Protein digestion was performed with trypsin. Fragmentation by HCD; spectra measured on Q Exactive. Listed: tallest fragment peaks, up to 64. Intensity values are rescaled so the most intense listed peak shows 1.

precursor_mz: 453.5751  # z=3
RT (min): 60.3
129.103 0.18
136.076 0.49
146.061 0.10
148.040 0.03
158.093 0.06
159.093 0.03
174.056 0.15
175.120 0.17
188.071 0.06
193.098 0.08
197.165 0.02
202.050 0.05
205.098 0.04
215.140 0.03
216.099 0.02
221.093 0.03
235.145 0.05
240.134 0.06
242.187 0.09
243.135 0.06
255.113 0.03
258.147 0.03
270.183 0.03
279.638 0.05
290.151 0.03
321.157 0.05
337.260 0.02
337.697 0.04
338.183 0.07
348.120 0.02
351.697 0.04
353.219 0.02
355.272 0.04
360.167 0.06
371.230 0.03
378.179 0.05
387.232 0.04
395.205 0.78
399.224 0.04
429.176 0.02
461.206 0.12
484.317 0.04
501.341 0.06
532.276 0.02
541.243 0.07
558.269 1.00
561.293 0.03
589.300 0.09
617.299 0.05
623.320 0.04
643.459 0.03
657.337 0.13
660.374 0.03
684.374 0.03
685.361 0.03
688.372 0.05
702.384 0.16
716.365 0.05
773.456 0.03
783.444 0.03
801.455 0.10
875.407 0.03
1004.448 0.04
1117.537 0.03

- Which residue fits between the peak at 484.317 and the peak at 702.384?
  Taking the difference yields 218.067, in agreement with tryptophan (W) with dioxidation, residue mass 218.069.

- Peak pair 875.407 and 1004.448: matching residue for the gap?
  Observed difference: 129.041. Matching residue: glutamate (E). Residue mass: 129.043.

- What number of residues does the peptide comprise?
  10 residues in total.

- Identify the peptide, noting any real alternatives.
  LKLEW[+31.9898]VYGYR
Estimated confidence: 90%
Other contenders: n/a

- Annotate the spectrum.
  558.269: y4 | 395.205: y3 | 136.076: Imm-Y | 175.120: y1 | 702.384: b5 | 657.337: y5 | 461.206: internal LEW[+31.9898] | 801.455: b6 | 242.187: b2 | 589.300: internal KLEW[+31.9898] | 193.098: internal YG-CO | 338.183: y2 | 541.243: y4-NH3 | 243.135: internal LE | 158.093: y1-NH3 | 279.638: y4++ | 321.157: y2-NH3 | 378.179: y3-NH3 | 351.697: b5++ | 1004.448: y7 | 623.320: y9++ | 484.317: b4 | 355.272: b3 | 221.093: internal YG | 684.374: b5-H2O | 215.140: internal LE-CO | 773.456: a6 | 685.361: b5-NH3 | 371.230: internal KLE | 875.407: y6 | 1117.537: y8 | 159.093: Imm-W | 783.444: b6-H2O | 353.219: internal KLE-H2O | 337.260: b3-H2O | 348.120: internal EW[+31.9898]

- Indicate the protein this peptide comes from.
  Echinoderm microtubule-associated protein-like 1 (Eml1, Q05BC3), residues 220 to 229; it is shared, with other genes numbering 1.